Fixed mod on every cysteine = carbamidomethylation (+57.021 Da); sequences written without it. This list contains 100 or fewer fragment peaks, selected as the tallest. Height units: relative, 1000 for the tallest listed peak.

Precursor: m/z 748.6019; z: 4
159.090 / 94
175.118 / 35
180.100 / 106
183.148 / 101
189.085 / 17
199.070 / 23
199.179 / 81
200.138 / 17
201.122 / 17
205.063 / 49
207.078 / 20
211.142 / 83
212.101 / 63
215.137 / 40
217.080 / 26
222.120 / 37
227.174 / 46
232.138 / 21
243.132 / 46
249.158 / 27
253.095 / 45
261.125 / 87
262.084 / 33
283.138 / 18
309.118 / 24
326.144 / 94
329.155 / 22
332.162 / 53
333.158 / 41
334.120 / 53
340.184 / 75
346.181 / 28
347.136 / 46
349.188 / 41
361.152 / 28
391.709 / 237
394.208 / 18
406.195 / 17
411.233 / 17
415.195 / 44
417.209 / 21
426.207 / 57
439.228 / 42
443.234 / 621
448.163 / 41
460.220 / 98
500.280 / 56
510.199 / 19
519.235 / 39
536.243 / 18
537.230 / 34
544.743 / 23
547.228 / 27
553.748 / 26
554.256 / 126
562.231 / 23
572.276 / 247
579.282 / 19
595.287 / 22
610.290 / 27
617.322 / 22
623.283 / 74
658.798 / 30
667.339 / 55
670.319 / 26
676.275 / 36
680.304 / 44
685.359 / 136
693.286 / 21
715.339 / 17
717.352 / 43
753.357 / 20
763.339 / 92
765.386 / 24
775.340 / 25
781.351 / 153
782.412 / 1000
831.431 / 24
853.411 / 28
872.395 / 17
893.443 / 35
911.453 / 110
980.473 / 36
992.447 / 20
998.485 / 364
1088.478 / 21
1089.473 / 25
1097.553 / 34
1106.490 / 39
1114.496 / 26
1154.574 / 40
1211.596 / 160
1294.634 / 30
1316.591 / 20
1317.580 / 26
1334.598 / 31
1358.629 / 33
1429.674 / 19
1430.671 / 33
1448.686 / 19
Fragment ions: y1 at 175.118 | y2 at 232.138 | y3 at 346.181 | y4 at 443.234 | y4++ at 222.120 | y5 at 572.276 | y6 at 685.359 | y7 at 782.412 | y7++ at 391.709 | y8 at 911.453 | y9 at 998.485 | y10 at 1097.553 | y11 at 1154.574 | y12 at 1211.596 | y13 at 1358.629 | b2 at 261.125 | b3 at 332.162 | b4 at 460.220 | b5 at 623.283 | b6 at 680.304 | b7 at 781.351 | b9 at 992.447 | b10 at 1106.490 | b12 at 1334.598 | y3-NH3 at 329.155 | y4-NH3 at 426.207 | y7-NH3 at 765.386 | y8-H2O at 893.443 | y9-H2O at 980.473 | y13-CH4SO at 1294.634 | b7-CH4SO at 717.352 | b7-H2O at 763.339 | b10-H2O at 1088.478 | b12-H2O at 1316.591 | b12-NH3 at 1317.580 | b13-H2O at 1429.674 | a5 at 595.287 | a7 at 753.357 | internal PL-CO at 183.148 | internal SE-CO at 189.085 | internal SE-H2O at 199.070 | internal M[Oxidation]G at 205.063 | internal PL at 211.142 | internal PN at 212.101 | internal LE-CO at 215.137 | internal SE at 217.080 | internal LE at 243.132 | internal M[Oxidation]GG at 262.084 | internal PNN at 326.144 | internal WM[Oxidation] at 334.120 | internal EPL at 340.184 | internal M[Oxidation]AQ at 347.136 | internal M[Oxidation]GGV at 361.152 | internal DIW at 415.195 | internal PNNI at 439.228 | internal WM[Oxidation]GG at 448.163 | internal M[Oxidation]AQY at 510.199 | internal PNNID at 554.256 | internal DIWM[Oxidation] at 562.231 | internal PNNIDI at 667.339 | immonium W at 159.090 | b10-H2O iso1 at 1089.473
Peptide: LM[Oxidation]AQYGTPNNIDIWM[Oxidation]GGVSEPLEPNGR 99%
Cleavages seen: 22 of 26
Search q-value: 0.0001
Organism: Mus musculus
Precursor neutral mass: 2990.378 Da
Order not fixed by the main ion series: L1-M2, P8-N9, I11-D12, I13-W14

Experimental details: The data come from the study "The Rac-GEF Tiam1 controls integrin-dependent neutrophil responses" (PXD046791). The sample comes from Mus musculus. Experimental condition: material: neutrophils; treatment: fMLP; bait GST-Rac1-G15A; extract: GST-Rac1-G15A pull-down, high-pH reversed-phase fractions. Proteins were cut into peptides with trypsin. Precursors were fragmented using HCD; instrument: Orbitrap Fusion Lumos.